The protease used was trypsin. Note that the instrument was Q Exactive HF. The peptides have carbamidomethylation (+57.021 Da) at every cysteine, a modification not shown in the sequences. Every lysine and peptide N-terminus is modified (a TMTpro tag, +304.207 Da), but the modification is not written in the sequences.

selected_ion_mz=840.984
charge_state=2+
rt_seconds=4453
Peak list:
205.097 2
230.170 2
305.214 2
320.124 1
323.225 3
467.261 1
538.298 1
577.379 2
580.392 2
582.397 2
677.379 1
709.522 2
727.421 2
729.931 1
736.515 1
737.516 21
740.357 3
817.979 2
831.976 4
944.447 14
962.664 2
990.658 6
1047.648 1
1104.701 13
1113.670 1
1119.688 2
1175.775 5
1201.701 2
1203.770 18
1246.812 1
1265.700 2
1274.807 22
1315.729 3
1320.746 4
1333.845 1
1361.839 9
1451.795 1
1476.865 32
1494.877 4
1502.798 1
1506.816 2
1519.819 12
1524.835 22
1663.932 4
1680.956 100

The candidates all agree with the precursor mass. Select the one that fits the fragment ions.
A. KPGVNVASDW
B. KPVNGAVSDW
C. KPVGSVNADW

Selected: A, KPGVNVASDW. Totals of matched b and y ions: 10 for A, 8 for B and 7 for C.

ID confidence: 99%
Annotation: 205.097 is y1; 305.214 is cleaved tag; 320.124 is y2; 467.261 is internal PGVNV; 538.298 is internal PGVNVA; 709.522 is a1; 729.931 is b9-18^2; 737.516 is b1; 831.976 is parent-18^2; 944.447 is y9; 962.664 is a4; 990.658 is b4; 1104.701 is b5; 1175.775 is a6; 1203.770 is b6; 1246.812 is a7; 1274.807 is b7; 1333.845 is a8; 1361.839 is b8; 1476.865 is b9; 1680.956 is parent